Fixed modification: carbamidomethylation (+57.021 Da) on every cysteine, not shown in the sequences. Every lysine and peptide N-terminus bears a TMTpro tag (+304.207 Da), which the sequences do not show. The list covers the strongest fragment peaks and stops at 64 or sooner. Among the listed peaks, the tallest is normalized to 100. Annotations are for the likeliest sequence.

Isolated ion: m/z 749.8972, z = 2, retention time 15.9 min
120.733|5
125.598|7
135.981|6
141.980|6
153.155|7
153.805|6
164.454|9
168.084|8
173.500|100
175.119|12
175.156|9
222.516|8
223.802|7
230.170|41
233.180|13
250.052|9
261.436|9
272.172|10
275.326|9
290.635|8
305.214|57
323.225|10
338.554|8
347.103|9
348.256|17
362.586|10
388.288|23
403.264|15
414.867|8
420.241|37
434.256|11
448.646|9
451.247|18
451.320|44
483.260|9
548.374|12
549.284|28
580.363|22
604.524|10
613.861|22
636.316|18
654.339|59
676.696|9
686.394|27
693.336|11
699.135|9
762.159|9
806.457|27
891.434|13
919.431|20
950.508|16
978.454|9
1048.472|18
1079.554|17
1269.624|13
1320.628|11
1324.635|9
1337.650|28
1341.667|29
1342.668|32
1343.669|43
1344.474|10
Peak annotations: 305.214 [whole tag], 420.241 [b1], 451.320 [y1], 549.284 [b2], 580.363 [y2], 636.316 [b3], 693.336 [b4], 806.457 [y4], 891.434 [a6], 919.431 [b6], 950.508 [y6], 1048.472 [b7], 1079.554 [y7]
Hits: {"DESGPEEK": 0.99}
Formula: C51[13C]14H105N11[15N]4O24
Precursor mass error: -0.6 ppm
Bonds covered: 6 of 7
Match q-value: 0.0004
From protein: Mono-ADP ribosylhydrolase 2 (Macrod2, A0A8I5ZYG2)
Position in protein: 291-298
Species: Rattus norvegicus
Precursor neutral mass: 1497.780 Da

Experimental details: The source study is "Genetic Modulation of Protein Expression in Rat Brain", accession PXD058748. The sample under study is from Rattus norvegicus. Recorded for this sample: material: whole brain. Digestion enzyme: trypsin. Instrument and fragmentation method: Orbitrap Fusion, HCD.